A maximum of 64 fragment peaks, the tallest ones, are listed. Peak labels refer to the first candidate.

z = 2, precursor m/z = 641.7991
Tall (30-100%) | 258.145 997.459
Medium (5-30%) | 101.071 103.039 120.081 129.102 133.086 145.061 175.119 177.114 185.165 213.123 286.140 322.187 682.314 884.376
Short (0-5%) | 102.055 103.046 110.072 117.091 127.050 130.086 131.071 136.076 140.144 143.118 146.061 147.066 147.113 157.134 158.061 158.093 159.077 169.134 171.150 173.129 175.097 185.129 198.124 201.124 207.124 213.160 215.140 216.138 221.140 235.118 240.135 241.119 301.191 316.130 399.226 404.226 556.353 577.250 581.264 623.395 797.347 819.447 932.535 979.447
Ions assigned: 175.12 (y1), 322.19 (y2), 581.26 (y5), 682.31 (y6), 797.35 (y7), 884.38 (y8), 997.46 (y9), 286.14 (b2), 399.23 (b3), 158.09 (y1-17), 979.45 (y9-18), 145.06 (a1), 258.15 (a2), 173.13 (internal-IS-28), 201.12 (internal-IS), 120.08 (Imm-F)
Interpretation: (cam)-DIISDTSGDFR
Match confidence: uncertain, 60%
Next best: D(cam)IISDTSGDFR (outside chance, 5%)
The peaks do not settle the modification site.

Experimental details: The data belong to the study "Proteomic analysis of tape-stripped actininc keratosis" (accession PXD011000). Biological source: Homo sapiens. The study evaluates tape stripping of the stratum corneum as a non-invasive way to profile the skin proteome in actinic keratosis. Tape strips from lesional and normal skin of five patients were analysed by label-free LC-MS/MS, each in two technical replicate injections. Sample details: material: skin stratum corneum (tape strip); clinical group: normal skin. Enzyme used for proteolysis: trypsin. Fragmentation by HCD; spectra measured on Q Exactive.